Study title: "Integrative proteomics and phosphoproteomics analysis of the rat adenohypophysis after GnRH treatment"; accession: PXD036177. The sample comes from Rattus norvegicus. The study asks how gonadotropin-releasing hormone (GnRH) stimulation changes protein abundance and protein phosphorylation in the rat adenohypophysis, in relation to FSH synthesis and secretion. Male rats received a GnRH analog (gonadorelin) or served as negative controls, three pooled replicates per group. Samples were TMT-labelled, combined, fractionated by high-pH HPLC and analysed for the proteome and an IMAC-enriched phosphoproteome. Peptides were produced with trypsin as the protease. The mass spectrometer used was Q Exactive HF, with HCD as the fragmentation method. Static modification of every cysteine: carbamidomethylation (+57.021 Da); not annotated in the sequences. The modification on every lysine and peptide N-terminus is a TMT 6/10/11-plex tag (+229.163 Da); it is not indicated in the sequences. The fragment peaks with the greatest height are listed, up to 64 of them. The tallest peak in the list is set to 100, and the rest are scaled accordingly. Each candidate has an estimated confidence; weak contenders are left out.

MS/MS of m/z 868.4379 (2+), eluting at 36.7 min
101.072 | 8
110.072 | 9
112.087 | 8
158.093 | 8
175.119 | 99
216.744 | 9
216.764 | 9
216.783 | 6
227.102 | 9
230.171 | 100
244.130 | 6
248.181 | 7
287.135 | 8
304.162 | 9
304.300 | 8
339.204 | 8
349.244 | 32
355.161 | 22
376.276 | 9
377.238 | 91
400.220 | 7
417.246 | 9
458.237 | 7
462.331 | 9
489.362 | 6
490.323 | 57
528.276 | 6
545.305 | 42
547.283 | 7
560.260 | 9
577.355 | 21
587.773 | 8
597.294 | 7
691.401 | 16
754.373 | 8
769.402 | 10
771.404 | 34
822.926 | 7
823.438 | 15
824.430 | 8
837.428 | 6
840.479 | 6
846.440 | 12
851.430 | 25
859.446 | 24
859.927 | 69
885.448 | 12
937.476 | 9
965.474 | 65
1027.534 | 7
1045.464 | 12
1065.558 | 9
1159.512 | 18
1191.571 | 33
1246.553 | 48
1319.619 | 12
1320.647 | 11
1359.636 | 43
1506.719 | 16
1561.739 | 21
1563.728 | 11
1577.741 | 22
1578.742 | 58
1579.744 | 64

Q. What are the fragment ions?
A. y1+ +R = 175.119 | y2+ +E = 304.162 | y3+ +L = 417.246 | y4+ +Q = 545.305 | y6+ +PE = 771.404 | y7+ +N = 885.448 | y8+ +C = 1045.464 | y9+ +N = 1159.512 | y10+ +S = 1246.553 | y11+ +L = 1359.636 | b1+ +F = 377.238 | b2+ +L = 490.323 | b3+ +S = 577.355 | b4+ +N = 691.401 | b5+ +C = 851.430 | b6+ +N = 965.474 | b8+ +PE = 1191.571 | b9+ +Q = 1319.619 | b11+ +LE = 1561.739 | y1-NH3+ = 158.093 | y2-NH3+ = 287.135 | y3-NH3+ = 400.220 | y4-NH3+ = 528.276 | y6-NH3+ = 754.373 | a1+ = 349.244 | a2+ = 462.331 | a5+ = 823.438 | a6+ = 937.476 | precursor-NH3++ = 859.927 | int PE = 227.102 | int PEQ = 355.161 | immonium Q = 101.072 | immonium R-NH3 = 112.087 | tag ion = 230.171

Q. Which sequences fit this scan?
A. FLSNCNPEQLER (very strong)

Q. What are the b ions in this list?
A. b1, b2, b3, b4, b5, b6, b8, b9 and b11.

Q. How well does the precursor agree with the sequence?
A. With a calculated m/z of 868.4354, the error comes to +2.9 ppm.